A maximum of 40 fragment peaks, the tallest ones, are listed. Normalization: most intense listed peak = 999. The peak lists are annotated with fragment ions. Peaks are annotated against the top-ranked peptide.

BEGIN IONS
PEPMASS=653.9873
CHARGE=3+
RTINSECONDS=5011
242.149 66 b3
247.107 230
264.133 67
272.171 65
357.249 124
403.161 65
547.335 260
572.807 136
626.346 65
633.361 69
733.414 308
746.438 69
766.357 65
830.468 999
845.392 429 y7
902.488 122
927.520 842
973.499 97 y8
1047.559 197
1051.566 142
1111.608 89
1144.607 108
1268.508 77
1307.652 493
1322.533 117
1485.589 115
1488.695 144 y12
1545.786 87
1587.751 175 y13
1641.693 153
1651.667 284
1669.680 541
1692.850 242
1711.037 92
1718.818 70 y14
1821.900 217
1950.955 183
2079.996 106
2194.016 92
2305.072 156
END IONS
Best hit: AGLMVWDDVKPEVTEDR - 90%
Calculated monoisotopic mass: 1958.9408 Da
Precursor mass error: -0.4 ppm
Intensity explained: 12%
Bond coverage: 5 of 16
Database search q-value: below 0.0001
Protein match: Ropporin-1-like protein (g.24510, A0A1B6FFD7)
Residues the ladder does not order: A1-L3, W6-V9, P11-R17
Probably mixed in: QYQDEEEFDRYPSPPWFKPR/4 at m/z 654.31, with y2 272.171, y4 547.335, y5 733.414, y6 830.468, y7 927.520, y9 1111.608, y12 1545.786, y13 1692.850, y14 1821.900, y15 1950.955, y16 2079.996

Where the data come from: Digestion: trypsin. For these measurements the instrument was Orbitrap Fusion Lumos.